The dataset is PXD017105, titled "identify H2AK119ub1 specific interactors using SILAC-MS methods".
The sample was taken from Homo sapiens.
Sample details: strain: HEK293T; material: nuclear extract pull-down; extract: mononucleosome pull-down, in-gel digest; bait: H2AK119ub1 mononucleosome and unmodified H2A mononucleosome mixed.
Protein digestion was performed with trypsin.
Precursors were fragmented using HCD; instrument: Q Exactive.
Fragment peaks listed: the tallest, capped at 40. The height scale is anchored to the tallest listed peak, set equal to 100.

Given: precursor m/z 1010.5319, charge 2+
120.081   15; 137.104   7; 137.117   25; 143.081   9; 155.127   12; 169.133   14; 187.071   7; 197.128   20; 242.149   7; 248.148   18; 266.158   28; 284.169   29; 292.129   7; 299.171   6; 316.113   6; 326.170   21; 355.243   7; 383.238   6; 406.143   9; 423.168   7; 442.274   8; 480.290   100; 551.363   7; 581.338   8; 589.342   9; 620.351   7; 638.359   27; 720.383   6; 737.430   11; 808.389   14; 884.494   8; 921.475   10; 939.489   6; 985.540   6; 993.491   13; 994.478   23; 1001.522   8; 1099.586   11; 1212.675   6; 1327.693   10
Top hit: AAVGEEK[Label:13C(6)15N(2)]DINTFVGTPVEK[Label:13C(6)15N(2)]
Estimated confidence: firm
Modifications: a heavy SILAC label on K7 and a heavy SILAC label on K19 | Elemental formula: C76[13C]12H142N18[15N]4O31 | Intensity explained: 78% | Bonds covered: 15 of 18 | From protein: Proliferation marker protein Ki-67 (MKI67, P46013)
What each peak is: 120.081 -> immonium F, 137.117 -> y1-H2O, 143.081 -> b2, 155.127 -> y1, 169.133 -> PV-CO internal, 187.071 -> GE internal, 197.128 -> PV internal, 242.149 -> b3, 266.158 -> y2-H2O, 284.169 -> y2, 299.171 -> b4, 316.113 -> GEE internal, 326.170 -> PVE internal, 383.238 -> y3, 480.290 -> y4, 581.338 -> y5, 620.351 -> y6-H2O, 638.359 -> y6, 737.430 -> y7, 808.389 -> b8, 884.494 -> y8, 921.475 -> b9, 939.489 -> y17++, 985.540 -> y9, 1001.522 -> precursor-H2O++, 1099.586 -> y10, 1212.675 -> y11, 1327.693 -> y12